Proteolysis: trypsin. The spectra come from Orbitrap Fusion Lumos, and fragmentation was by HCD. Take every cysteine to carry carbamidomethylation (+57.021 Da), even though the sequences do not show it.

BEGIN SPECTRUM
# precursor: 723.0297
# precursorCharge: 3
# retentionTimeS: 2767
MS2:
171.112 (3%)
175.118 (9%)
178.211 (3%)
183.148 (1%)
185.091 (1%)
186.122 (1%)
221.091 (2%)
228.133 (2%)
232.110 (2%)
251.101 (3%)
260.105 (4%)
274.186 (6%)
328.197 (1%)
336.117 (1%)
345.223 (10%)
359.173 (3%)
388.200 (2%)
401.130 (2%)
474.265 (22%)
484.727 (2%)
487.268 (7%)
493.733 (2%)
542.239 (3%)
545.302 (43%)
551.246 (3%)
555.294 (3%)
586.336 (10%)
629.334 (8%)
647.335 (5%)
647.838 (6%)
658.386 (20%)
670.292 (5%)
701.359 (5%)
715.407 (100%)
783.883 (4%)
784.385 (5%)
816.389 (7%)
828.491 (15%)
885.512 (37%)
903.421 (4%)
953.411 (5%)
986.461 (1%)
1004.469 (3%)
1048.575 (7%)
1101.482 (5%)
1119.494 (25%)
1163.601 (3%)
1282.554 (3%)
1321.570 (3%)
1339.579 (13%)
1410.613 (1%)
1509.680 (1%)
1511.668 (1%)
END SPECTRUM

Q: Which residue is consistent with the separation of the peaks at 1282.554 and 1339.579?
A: Subtraction gives 57.025, which matches the residue mass of glycine (G) (57.021).

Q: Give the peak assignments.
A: y1 +R at 175.118 | y2 +V at 274.186 | y3 +A at 345.223 | y4 +E at 474.265 | y5 +A at 545.302 | y6 +L at 658.386 | y7 +G at 715.407 | y8 +L at 828.491 | y9 +G at 885.512 | y10 +Y at 1048.575 | y11 +D at 1163.601 | b3 +KVC at 388.200 | b4 +V at 487.268 | b5 +V at 586.336 | b6 +D at 701.359 | b7 +D at 816.389 | b8 +S at 903.421 | b9 +T at 1004.469 | b10 +D at 1119.494 | b11 +Y at 1282.554 | b12 +G at 1339.579 | b12^2 at 670.292 | b14 +LG at 1509.680 | y3-NH3 at 328.197 | b9-H2O at 986.461 | b9-H2O^2 at 493.733 | b10-H2O at 1101.482 | b10-H2O^2 at 551.246 | b12-H2O at 1321.570 | internal GL at 171.112 | internal YG at 221.091 | internal GLG at 228.133 | internal VC-CO at 232.110 | internal VC at 260.105 | internal DYG at 336.117 | internal VCV at 359.173

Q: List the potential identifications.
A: KVCVVDDSTDYGLGLAEAVR
How sure: secure